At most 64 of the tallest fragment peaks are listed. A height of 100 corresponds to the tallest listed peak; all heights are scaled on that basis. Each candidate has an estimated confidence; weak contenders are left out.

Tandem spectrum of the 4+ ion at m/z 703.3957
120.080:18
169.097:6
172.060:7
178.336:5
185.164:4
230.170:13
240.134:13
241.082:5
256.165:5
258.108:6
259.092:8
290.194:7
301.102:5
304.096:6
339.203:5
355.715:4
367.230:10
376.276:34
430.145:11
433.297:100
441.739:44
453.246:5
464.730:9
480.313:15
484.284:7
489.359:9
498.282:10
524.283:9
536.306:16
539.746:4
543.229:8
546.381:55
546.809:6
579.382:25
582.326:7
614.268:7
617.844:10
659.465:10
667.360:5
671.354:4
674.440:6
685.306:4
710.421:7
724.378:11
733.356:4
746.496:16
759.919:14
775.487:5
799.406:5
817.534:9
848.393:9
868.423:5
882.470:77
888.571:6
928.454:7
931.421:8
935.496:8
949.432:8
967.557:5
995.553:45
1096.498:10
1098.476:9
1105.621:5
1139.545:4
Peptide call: [TMT6plex]-HLVMGDIPAAVNAFQEAASLLGK[TMT6plex] (confidence 99%)
Mods: a TMT 6/10/11-plex tag on the N-terminus and a TMT 6/10/11-plex tag on K23 | Molecular formula: C121[13C]8H210N30[15N]2O35S | Error: -1.0 ppm | Share of listed intensity explained: 72% | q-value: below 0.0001 | Protein's organism: Homo sapiens | Observed mass: 2809.554 Da | Order not shown by the fragments: G5-D6, V11-A13, F14-E16
Interpreted peaks: 433.30 = y2+; 882.47 = b6+; 546.38 = y3+; 995.55 = b7+; 441.74 = b6++; 376.28 = y1+; 579.38 = b3+; 120.08 = imm. F; 746.50 = y5+; 480.31 = b2+; 759.92 = b13++; 230.17 = tag ion; 240.13 = internal PAA; 617.84 = b10++; 498.28 = b7++; 367.23 = b1+; 659.47 = y4+; 524.28 = internal PAAVNA; 817.53 = y6+; 582.33 = b9++; 710.42 = b4+; 290.19 = b3++; 169.10 = internal PA; 258.11 = internal QE; 888.57 = y7+; 546.81 = b8++; 304.10 = internal MGD; 339.20 = internal PAAV; 967.56 = a7+; 453.25 = internal PAAVN; 355.72 = b4++

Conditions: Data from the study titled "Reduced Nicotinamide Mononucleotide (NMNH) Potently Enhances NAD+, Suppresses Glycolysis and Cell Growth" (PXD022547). The material is from Homo sapiens. Conditions of this sample: material: cultured cells. Digested with trypsin. Peptides were fragmented with HCD and the spectra were recorded on Orbitrap Fusion Lumos.